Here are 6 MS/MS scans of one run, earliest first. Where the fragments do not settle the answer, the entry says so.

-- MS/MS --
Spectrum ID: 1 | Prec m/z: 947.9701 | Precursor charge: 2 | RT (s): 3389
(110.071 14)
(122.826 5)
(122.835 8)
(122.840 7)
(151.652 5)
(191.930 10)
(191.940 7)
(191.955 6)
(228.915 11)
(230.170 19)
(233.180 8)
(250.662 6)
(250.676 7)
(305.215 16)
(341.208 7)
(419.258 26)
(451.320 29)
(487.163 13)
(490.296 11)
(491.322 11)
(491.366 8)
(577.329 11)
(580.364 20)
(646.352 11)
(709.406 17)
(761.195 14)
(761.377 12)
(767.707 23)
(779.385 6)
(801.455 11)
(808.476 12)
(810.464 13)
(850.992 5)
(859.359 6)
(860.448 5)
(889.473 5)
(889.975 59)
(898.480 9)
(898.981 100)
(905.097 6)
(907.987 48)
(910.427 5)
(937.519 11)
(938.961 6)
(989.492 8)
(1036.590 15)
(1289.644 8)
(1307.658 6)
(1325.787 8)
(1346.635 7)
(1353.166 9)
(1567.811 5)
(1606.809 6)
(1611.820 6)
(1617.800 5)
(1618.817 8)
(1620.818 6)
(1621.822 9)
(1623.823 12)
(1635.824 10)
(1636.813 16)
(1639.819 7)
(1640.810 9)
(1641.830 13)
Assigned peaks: 451.320 -> y1 +K[TMTpro] | 580.364 -> y2 +E | 709.406 -> y3 +E | 808.476 -> y4 +V | 937.519 -> y5 +E | 1036.590 -> y6 +V | 419.258 -> b1 +[TMTpro]-N | 490.296 -> b2 +A | 577.329 -> b3 +S | 859.359 -> b5 +S[Phospho]D | 1307.658 -> y9-H3PO4 | 646.352 -> b4-H3PO4 | 761.377 -> b5-H3PO4 | 860.448 -> b6-H3PO4 | 989.492 -> b7-H3PO4 | 1346.635 -> b10-H3PO4 | 898.981 -> precursor-H3PO4++ | 938.961 -> precursor-H2O++ | 305.215 -> cleaved tag
Shortlist:
  [TMTpro]-NASS[Phospho]DVEVEEK[TMTpro] (confidence 95%)
Mods: a TMTpro tag on the N-terminus, phosphorylation on S4 and a TMTpro tag on K11
Molecular formula: C64[13C]14H130N15[15N]4O32P
Backbone bonds with an ion: 9 of 10

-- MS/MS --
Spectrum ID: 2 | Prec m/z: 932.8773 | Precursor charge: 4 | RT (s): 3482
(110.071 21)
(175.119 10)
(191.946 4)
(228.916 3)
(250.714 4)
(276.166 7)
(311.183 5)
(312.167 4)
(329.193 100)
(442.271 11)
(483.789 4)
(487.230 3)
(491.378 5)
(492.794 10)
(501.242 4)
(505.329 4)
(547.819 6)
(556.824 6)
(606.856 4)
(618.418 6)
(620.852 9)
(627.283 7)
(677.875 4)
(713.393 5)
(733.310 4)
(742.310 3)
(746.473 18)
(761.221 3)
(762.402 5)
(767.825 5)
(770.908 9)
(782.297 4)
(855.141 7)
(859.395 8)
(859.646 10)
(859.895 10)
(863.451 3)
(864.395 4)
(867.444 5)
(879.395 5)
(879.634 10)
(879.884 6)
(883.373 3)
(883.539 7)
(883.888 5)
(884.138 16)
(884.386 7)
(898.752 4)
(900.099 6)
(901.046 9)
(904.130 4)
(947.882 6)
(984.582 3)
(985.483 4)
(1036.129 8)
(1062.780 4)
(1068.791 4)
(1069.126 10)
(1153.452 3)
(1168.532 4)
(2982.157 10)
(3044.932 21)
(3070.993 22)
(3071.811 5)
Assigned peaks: 175.119 -> y1 +R | 329.193 -> y3 +PG | 501.242 -> y5 +GD | 505.329 -> b2 +[TMTpro]-LS | 618.418 -> b3 +L | 746.473 -> b4 +Q | 883.539 -> b5 +H | 442.271 -> b5++ | 984.582 -> b6 +T | 492.794 -> b6++ | 556.824 -> b7++ +Q | 620.852 -> b8++ +Q | 677.875 -> b9++ +N | 713.393 -> b10++ +A | 770.908 -> b11++ +D | 863.451 -> b13++ +GQ | 985.483 -> b15++ +ED | 311.183 -> y3-H2O | 312.167 -> y3-NH3 | 627.283 -> y7-H3PO4 | 742.310 -> y8-H3PO4 | 483.789 -> b6-H2O++ | 547.819 -> b7-H2O++ | 110.071 -> Imm-H
Shortlist:
  [TMTpro]-LSLQHTQQNADGQEDGES[Phospho]ERNS[Phospho]DGS[Phospho]GDPGR (confidence 80%)

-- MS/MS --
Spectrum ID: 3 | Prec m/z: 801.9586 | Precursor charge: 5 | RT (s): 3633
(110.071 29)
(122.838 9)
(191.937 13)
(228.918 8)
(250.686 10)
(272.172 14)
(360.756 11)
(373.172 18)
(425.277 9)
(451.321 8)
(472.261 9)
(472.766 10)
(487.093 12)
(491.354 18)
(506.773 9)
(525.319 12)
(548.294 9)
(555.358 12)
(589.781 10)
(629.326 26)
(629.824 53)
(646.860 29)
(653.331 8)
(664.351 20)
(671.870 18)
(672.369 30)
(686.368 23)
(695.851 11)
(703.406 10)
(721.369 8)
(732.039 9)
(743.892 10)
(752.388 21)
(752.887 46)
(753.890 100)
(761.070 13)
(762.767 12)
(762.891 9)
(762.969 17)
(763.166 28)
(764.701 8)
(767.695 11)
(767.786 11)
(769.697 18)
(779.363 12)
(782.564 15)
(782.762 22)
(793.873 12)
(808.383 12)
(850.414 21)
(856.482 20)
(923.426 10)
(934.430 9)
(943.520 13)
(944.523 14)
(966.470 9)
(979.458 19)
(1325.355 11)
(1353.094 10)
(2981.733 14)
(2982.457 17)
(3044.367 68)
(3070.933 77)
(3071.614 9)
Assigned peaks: 451.321 -> y1 +K[TMTpro] | 360.756 -> y3++ +LR | 425.277 -> y4++ +E | 525.319 -> y6++ +AE | 695.851 -> y9++ +S[Phospho]SS | 752.388 -> y10++ +L | 664.351 -> b3 +[TMTpro]-ETE | 721.369 -> b4 +G | 850.414 -> b5 +E | 979.458 -> b6 +E | 646.860 -> y9-H3PO4++ | 703.406 -> y10-H3PO4++ | 110.071 -> Imm-H | 752.887 -> y10++ 13C
Shortlist:
  [TMTpro]-ETEGEEQAQYM[Oxidation]HVGS[Phospho]C[Carbamidomethyl]QHLS[Phospho]SSAEELRK[TMTpro] as its M+1 isotope (confidence 30%)
  [TMTpro]-ETEGEEQAQYM[Oxidation]HVGS[Phospho]C[Carbamidomethyl]QHLSS[Phospho]SAEELRK[TMTpro] as its M+1 isotope (confidence 25%)
  [TMTpro]-ETEGEEQAQYM[Oxidation]HVGS[Phospho]C[Carbamidomethyl]QHLSSS[Phospho]AEELRK[TMTpro] as its M+1 isotope (confidence 10%)
  [TMTpro]-ETEGEEQAQY[Phospho]M[Oxidation]HVGSC[Carbamidomethyl]QHLS[Phospho]SSAEELRK[TMTpro] as its M+1 isotope (confidence 10%)

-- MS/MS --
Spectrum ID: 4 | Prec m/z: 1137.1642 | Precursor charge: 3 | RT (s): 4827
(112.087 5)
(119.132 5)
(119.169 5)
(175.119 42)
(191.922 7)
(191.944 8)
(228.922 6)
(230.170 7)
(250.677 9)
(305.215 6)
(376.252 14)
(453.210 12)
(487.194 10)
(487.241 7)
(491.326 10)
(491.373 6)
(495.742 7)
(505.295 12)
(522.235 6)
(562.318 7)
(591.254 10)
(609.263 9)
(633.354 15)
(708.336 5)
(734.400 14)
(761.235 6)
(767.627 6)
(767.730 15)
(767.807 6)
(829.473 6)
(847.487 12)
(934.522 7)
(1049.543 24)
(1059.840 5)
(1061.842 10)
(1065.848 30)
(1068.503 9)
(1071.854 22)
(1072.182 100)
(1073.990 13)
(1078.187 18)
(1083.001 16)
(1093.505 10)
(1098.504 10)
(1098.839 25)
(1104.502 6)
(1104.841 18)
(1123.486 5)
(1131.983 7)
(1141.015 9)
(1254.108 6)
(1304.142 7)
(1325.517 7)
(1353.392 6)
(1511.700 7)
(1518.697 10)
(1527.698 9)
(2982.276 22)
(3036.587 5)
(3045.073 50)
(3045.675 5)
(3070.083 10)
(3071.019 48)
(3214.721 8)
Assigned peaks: 175.119 -> y1 +R | 453.210 -> y3 +YD | 376.252 -> b1 +[TMTpro]-A | 505.295 -> b2 +E | 562.318 -> b3 +G | 633.354 -> b4 +A | 734.400 -> b5 +T | 847.487 -> b6 +L | 934.522 -> b7 +S | 522.235 -> y4-H3PO4 | 609.263 -> y5-H3PO4 | 708.336 -> y6-H3PO4 | 1131.983 -> y22-H3PO4++ | 829.473 -> b6-H2O | 112.087 -> Imm-R-NH3 | 305.215 -> cleaved tag
Shortlist:
  [TMTpro]-AEGATLSNATGAVESTSQAGDRGS[Phospho]VSS[Phospho]YDR as its M+1 isotope (confidence 25%)
  [TMTpro]-AEGATLSNATGAVESTS[Phospho]QAGDRGSVSS[Phospho]YDR as its M+1 isotope (confidence 15%)
  [TMTpro]-AEGATLSNATGAVES[Phospho]TSQAGDRGSVSS[Phospho]YDR as its M+1 isotope (confidence 15%)
  [TMTpro]-AEGATLSNAT[Phospho]GAVESTSQAGDRGSVSS[Phospho]YDR as its M+1 isotope (confidence 15%)

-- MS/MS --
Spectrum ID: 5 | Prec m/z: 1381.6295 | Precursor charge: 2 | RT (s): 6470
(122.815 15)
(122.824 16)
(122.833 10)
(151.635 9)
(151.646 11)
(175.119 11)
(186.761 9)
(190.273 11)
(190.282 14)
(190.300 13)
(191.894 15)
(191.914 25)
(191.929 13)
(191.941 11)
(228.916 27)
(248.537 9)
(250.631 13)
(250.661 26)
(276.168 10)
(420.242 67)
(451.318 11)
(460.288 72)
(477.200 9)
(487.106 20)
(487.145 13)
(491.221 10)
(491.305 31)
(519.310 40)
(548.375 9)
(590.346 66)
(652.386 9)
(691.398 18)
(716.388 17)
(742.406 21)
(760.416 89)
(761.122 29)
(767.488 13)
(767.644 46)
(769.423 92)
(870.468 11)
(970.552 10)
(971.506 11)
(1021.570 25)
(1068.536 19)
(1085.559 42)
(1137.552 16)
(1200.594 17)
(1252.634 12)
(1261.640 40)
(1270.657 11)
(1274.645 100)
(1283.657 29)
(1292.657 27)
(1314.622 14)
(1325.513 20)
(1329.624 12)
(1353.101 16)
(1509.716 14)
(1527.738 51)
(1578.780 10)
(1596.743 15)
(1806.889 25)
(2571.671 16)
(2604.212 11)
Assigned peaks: 175.119 -> y1 +R | 276.168 -> y2 +T | 460.288 -> y4 +AL | 769.423 -> y7 +PPD | 870.468 -> y8 +T | 971.506 -> y9 +T | 1085.559 -> y10 +N | 1200.594 -> y11 +N[Deamidated] | 1329.624 -> y12 +E | 420.242 -> b1 +[TMTpro]-D | 519.310 -> b2 +V | 590.346 -> b3 +A | 691.398 -> b4 +T | 1068.536 -> b7 +S[Phospho]PI | 1252.634 -> b9 +SP | 1509.716 -> y14-H3PO4 | 1596.743 -> y15-H3PO4 | 1806.889 -> y17-H3PO4 | 760.416 -> b5-H3PO4 | 970.552 -> b7-H3PO4 | 1137.552 -> b8-H2O
Shortlist:
  [TMTpro]-DVATS[Phospho]PISPT[Phospho]EN[Deamidated]NTTPPDALTR (confidence 90%)
Mods: a TMTpro tag on the N-terminus, phosphorylation on S5, phosphorylation on T10 and deamidation on N12
Molecular formula: C104[13C]7H183N27[15N]2O48P2
Backbone bonds with an ion: 15 of 21

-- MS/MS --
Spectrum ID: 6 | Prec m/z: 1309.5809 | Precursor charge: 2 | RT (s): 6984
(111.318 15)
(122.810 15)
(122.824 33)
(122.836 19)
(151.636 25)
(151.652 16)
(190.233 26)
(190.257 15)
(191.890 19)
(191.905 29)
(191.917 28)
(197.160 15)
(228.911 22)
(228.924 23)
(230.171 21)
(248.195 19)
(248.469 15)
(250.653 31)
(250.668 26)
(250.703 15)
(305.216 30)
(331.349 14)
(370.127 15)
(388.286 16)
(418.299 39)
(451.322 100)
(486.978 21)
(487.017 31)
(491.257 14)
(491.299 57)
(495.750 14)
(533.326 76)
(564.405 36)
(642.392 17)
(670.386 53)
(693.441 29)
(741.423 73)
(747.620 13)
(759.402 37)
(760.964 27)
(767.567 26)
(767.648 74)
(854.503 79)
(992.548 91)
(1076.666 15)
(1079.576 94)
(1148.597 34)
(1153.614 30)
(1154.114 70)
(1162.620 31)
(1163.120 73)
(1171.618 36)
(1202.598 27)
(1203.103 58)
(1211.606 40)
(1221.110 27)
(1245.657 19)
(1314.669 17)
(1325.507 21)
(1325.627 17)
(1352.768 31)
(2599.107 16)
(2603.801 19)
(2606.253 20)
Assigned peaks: 451.322 -> y1 +K[TMTpro] | 564.405 -> y2 +I | 693.441 -> y3 +E | 1079.576 -> y6 +PC[Carbamidomethyl]E | 418.299 -> b1 +[TMTpro]-L | 533.326 -> b2 +D | 670.386 -> b3 +H | 741.423 -> b4 +A | 854.503 -> b5 +L | 1148.597 -> y7-H3PO4 | 642.392 -> a3 | 305.216 -> cleaved tag
Shortlist:
  [TMTpro]-LDHALSS[Phospho]PS[Phospho]S[Phospho]PC[Carbamidomethyl]EEIK[TMTpro] (confidence 45%)
  [TMTpro]-LDHALS[Phospho]SPS[Phospho]S[Phospho]PC[Carbamidomethyl]EEIK[TMTpro] (confidence 30%)
  [TMTpro]-LDHALS[Phospho]S[Phospho]PSS[Phospho]PC[Carbamidomethyl]EEIK[TMTpro] (confidence 15%)

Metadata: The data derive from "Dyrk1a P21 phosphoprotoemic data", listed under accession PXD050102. The sample was taken from Mus musculus. The study characterises knock-in mice carrying a human autism-linked Dyrk1a frameshift mutation (I48K) and tests whether early chronic lithium treatment rescues their phenotypes. Whole-brain phospho-proteomes were compared between wild-type and mutant mice, vehicle- or lithium-treated, at postnatal day 21. Only two fraction runs are deposited, so each run likely holds several conditions. Whole brains snap-frozen, trypsin-digested, fractionated by solid-phase extraction; phosphopeptides enriched by site-specific antibody immunoaffinity (protein A beads); LC-MS/MS on Orbitrap Fusion. Digestion of the proteins employed trypsin. Instrument = Orbitrap Fusion; fragmentation = HCD.